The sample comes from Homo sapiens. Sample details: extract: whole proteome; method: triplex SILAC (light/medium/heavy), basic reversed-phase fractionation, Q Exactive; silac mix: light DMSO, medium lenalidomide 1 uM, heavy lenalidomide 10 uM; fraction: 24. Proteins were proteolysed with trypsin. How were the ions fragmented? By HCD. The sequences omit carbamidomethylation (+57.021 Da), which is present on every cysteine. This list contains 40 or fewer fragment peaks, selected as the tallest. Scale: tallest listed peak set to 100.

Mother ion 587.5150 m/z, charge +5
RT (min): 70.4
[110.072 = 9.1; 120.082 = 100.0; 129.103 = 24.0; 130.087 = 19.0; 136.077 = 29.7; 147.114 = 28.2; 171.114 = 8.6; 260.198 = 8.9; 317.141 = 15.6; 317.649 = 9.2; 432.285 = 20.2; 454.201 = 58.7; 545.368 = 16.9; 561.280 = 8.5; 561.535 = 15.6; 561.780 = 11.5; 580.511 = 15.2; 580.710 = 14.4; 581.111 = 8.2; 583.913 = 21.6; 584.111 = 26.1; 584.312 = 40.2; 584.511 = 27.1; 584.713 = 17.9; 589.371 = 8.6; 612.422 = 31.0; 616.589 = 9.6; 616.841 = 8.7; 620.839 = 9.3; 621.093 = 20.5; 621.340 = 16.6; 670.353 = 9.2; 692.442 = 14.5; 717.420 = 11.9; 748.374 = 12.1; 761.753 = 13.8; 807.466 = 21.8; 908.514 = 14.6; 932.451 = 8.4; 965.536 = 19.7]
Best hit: CRHPTGGSFIRPNKVNFGTDFLTAIK (90%)
Mods: only the fixed ones; Chemical formula: C131H205N39O36S; Species: Homo sapiens; Measured neutral mass: 2932.539 Da
Ion assignments: 110.07 = imm. H | 120.08 = imm. F | 129.10 = y1-H2O | 130.09 = y1-NH3 | 147.11 = y1 | 260.20 = y2 | 317.14 = b2 | 317.65 = b5-H2O^2 | 432.29 = y4 | 454.20 = b3 | 545.37 = y5 | 583.91 = prec-H2O^5 | 584.11 = prec-NH3^5 | 584.31 = prec-NH3^5 13C | 584.51 = prec-NH3^5 13C2 | 584.71 = prec-NH3^5 13C3 | 692.44 = y6 | 807.47 = y7 | 908.51 = y8 | 965.54 = y9